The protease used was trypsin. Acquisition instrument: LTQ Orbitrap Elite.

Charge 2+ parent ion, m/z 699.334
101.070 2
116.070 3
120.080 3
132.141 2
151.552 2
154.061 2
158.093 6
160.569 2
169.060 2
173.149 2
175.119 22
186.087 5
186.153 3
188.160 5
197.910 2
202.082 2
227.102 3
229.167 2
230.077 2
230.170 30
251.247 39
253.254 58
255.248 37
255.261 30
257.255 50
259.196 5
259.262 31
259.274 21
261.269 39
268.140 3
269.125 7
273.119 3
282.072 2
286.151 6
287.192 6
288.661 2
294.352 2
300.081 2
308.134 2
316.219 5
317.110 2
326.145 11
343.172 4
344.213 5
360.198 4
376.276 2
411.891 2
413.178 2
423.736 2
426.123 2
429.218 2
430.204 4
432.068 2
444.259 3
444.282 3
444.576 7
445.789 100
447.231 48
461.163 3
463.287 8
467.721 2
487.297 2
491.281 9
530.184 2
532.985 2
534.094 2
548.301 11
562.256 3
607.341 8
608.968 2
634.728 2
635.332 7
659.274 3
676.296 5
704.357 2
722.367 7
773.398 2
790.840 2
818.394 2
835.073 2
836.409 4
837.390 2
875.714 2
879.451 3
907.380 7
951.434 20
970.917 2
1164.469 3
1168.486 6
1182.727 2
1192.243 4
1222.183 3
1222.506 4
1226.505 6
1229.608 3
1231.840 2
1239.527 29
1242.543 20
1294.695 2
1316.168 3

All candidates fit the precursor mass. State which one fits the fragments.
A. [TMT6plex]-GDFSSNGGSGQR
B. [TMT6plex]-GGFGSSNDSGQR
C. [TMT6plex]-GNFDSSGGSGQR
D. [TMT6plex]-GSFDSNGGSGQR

B
b and y ions matched: 6 for A, 14 for B, 7 for C and 6 for D.

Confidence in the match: 0.99
Explained peaks: 175.119 y1 +R | 360.198 y3 +GQ | 447.231 y4 +S | 562.256 y5 +D | 676.296 y6 +N | 907.380 y9 +GSS | 287.192 b1 +[TMT6plex]-G | 344.213 b2 +G | 491.281 b3 +F | 548.301 b4 +G | 635.332 b5 +S | 722.367 b6 +S | 836.409 b7 +N | 951.434 b8 +D | 158.093 y1-NH3 | 286.151 y2-NH3 | 343.172 y3-NH3 | 429.218 y4-H2O | 430.204 y4-NH3 | 659.274 y6-NH3 | 704.357 b6-H2O | 818.394 b7-H2O | 259.196 a1 | 316.219 a2 | 463.287 a3 | 607.341 a5 | 273.119 int(SGQ) | 317.110 int(SND) | 101.070 imm Q | 120.080 imm F | 230.170 whole tag